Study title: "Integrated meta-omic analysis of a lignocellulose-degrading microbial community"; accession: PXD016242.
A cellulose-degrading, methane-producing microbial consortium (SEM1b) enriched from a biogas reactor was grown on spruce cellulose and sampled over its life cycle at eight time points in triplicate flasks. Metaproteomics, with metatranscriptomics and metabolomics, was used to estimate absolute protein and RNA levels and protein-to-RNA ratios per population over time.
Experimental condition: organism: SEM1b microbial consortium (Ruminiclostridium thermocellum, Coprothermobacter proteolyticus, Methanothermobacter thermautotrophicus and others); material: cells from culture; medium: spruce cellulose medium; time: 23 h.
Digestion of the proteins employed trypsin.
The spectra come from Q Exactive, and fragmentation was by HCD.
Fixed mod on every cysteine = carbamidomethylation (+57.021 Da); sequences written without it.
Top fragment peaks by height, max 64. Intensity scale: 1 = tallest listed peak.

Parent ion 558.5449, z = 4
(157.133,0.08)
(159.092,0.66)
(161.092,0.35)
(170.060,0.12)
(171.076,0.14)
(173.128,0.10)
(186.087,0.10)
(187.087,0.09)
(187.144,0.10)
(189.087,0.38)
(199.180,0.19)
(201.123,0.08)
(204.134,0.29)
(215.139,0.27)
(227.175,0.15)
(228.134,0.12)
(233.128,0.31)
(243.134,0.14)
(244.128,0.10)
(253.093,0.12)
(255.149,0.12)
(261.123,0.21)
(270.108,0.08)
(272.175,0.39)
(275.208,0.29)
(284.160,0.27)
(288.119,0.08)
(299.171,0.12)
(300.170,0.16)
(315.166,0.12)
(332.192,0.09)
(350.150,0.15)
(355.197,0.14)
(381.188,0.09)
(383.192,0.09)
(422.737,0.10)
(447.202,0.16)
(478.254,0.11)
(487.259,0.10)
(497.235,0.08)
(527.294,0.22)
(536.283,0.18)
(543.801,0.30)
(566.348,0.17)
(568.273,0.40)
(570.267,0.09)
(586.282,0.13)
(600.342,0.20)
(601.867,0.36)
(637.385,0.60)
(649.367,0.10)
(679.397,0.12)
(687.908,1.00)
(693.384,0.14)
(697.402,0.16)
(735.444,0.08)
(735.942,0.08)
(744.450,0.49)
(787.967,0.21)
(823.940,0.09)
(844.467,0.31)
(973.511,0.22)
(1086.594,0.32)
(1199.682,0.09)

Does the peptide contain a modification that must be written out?
Modifications to report: none.

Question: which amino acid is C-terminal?
The residue is lysine (K).

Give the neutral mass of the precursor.
It comes to 2230.150 Da, via (m/z − 1.00728) × 4.

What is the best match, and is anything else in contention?
ESALNAPYWILEFGIHDKK, confident, 99%

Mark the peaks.
ion	m/z
imm. W	159.092
a2+	189.087
b3-H2O+	270.108
y2+	275.208
b3+	288.119
internal ALN	299.171
internal HDK	381.188
b4-H2O+	383.192
y7++	422.737
internal PYW	447.202
y8-H2O++	478.254
y8++	487.259
b5-H2O+	497.235
y4+	527.294
y9++	543.801
b6-H2O+	568.273
b6+	586.282
y10++	600.342
y11++	693.384
y6+	697.402
y7+	844.467
y8+	973.511
y9+	1086.594
y10+	1199.682